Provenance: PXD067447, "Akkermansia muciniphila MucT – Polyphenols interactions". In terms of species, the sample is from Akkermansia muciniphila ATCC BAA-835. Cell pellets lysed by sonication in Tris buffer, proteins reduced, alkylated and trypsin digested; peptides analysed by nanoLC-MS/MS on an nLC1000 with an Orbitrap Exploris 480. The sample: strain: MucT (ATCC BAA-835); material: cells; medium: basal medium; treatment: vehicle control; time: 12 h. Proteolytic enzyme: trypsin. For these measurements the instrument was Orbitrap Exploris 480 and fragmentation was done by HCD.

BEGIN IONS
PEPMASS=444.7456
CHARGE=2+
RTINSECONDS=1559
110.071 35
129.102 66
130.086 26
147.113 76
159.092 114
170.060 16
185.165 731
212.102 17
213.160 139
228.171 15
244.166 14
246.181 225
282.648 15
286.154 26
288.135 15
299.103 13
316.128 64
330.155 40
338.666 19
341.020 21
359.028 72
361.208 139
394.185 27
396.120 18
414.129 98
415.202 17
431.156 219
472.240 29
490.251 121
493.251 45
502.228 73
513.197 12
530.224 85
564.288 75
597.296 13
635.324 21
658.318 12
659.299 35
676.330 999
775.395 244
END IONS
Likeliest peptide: LVWEDVK
Conf.: 99%
Modifications: none
Monoisotopic mass: 887.4753 Da
Precursor mass error: +1.5 ppm
Matched intensity: 85%
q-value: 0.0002
Organism: Akkermansia muciniphila
Marked peaks: [(129.10, "y1-H2O"), (130.09, "y1-NH3"), (147.11, "y1"), (159.09, "Imm-W"), (185.17, "a2"), (213.16, "b2"), (228.17, "y2-H2O"), (246.18, "y2"), (286.15, "int VW"), (288.14, "int WE-CO"), (316.13, "int WE"), (330.16, "y5-NH3++"), (338.67, "y5++"), (361.21, "y3"), (431.16, "int WED"), (472.24, "y4-H2O"), (490.25, "y4"), (530.22, "int VWED"), (658.32, "y5-H2O"), (659.30, "y5-NH3"), (676.33, "y5"), (775.40, "y6")]